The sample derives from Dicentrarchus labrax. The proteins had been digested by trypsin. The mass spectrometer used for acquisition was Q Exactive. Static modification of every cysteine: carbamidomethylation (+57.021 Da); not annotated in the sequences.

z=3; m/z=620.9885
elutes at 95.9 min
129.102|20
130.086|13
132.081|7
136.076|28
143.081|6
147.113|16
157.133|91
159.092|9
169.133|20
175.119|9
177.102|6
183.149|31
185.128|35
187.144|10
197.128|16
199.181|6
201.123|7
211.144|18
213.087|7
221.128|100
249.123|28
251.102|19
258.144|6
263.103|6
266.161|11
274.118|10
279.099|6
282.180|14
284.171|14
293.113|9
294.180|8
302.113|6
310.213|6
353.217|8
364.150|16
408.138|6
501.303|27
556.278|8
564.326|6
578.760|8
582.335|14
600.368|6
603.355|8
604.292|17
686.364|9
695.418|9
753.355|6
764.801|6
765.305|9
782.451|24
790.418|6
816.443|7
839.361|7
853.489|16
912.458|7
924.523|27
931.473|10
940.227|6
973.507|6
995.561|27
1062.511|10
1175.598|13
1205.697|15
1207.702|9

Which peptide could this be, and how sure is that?
TFDYEPIAAASLAQVHK (prob. 0.99)

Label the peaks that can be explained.
221.128 (a2), 136.076 (imm. Y), 249.123 (b2), 924.523 (y9), 995.561 (y10), 782.451 (y7), 129.102 (y1-H2O), 853.489 (y8), 364.150 (b3), 147.113 (y1), 1205.697 (y12), 284.171 (y2), 582.335 (y5), 282.180 (internal-PIA), 130.086 (y1-NH3), 266.161 (y2-H2O), 695.418 (y6), 353.217 (internal-PIAA), 603.355 (y12++), 408.138 (internal-DYE)

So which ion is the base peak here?
At m/z 221.128: a2, corresponding to the first 2 residues (TF), charge 1+, minus CO.

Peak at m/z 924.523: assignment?
The identity of the m/z 924.523 peak is y9: the last 9 residues (AASLAQVHK), charge 1+.